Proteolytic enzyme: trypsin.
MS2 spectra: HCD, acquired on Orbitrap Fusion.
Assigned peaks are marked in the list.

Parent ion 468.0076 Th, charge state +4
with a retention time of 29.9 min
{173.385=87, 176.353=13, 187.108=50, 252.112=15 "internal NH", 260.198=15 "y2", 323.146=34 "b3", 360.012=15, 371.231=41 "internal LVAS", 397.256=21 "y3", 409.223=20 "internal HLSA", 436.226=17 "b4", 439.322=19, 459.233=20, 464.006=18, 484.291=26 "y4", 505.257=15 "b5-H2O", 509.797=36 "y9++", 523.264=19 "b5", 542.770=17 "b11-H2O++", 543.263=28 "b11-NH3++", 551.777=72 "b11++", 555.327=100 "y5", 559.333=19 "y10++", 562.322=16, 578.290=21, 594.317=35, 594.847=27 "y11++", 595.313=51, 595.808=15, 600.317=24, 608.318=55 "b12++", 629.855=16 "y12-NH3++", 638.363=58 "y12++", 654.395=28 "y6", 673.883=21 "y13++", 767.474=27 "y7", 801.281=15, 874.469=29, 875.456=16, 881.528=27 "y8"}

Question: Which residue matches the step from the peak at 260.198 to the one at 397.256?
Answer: Delta = 137.058; match: histidine (H) (residue mass 137.059).

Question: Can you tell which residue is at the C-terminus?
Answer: K = lysine.

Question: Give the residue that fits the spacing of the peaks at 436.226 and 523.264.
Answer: The two peaks differ by 87.038; this matches serine (S), residue mass 87.032.

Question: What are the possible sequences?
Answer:
  ANHLSASAVHNLVASHIK, 0.99

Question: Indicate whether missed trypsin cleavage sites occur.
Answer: Zero missed sites.

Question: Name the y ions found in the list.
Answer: y2, y3, y4, y5, y6, y7, y8, y9, y10, y11, y12 and y13.

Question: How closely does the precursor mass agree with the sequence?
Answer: Theory gives m/z 468.0077; the error is then -0.2 ppm.

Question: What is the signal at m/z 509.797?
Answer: m/z 509.797 = y9++; the last 9 residues (HNLVASHIK), charge 2+.